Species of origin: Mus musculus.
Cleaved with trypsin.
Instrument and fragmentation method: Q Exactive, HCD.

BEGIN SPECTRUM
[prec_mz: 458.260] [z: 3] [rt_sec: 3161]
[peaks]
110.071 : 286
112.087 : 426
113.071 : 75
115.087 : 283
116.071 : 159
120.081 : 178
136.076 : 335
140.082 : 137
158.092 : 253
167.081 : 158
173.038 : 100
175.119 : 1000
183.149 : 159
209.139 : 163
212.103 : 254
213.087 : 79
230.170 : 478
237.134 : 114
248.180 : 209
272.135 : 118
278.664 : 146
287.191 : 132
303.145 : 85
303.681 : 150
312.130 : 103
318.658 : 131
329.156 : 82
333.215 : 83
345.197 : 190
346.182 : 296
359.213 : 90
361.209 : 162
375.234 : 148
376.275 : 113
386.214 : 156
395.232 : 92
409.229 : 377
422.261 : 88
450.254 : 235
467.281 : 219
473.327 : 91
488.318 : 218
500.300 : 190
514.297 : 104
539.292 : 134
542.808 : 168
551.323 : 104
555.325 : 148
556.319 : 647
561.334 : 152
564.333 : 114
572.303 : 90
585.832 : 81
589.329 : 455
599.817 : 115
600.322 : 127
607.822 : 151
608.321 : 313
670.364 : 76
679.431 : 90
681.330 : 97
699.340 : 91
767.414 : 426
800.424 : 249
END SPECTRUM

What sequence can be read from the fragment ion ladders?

The precursor's neutral mass is 1371.758 Da, given m/z 458.260 and charge 3+.

y series | from C-terminus | start H2O + H+ (19.018):
y1 175.119: +156.101 = R
y3 346.182: +171.063 = a gap that may be G + N (this step gives no order)
y5 556.319: +210.137 = a gap that may be L/I + P (this step gives no order)
y6 670.364: +114.045 = N
y7 767.414: +97.050 = P
Subtract the last y ion from the whole peptide (MH+): 605.35 = an unread stretch

From a start of one proton (1.007), the b ions read from the N-terminal end:
b1 287.191: +286.184 = G with the terminal +229.16
b2 450.254: +163.063 = Y

From b 450.254, y 767.414 and the neutral mass: 156.10 = R

The steps fix (tmt)-GYRPN{210.137}{171.063}R, where a mass stands for residues that they leave open.

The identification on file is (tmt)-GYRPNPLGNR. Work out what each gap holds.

Gap 210.137 -> PL (210.137)
Gap 171.063 -> GN (171.064)
Its calculated mass is 1371.757 Da, and the precursor gives 1371.758.

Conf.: confident, 99%
Ions assigned: y(1) (175.119), y(3) (346.182), y(5) (556.319), y(5)++ (278.664), y(6) (670.364), y(7) (767.414), b(1) (287.191), b(2) (450.254), b(3)++ (303.681), b(5)++ (409.229), b(7)++ (514.297), b(8)++ (542.808), y(1)-NH3 (158.092), y(2)-NH3 (272.135), y(3)-NH3 (329.156), y(5)-NH3 (539.292), b(3)-NH3 (589.329), b(5)-NH3 (800.424), a(2) (422.261), int(PN) (212.103), immonium R-NH3 (112.087), immonium Y (136.076), intact tag (230.170)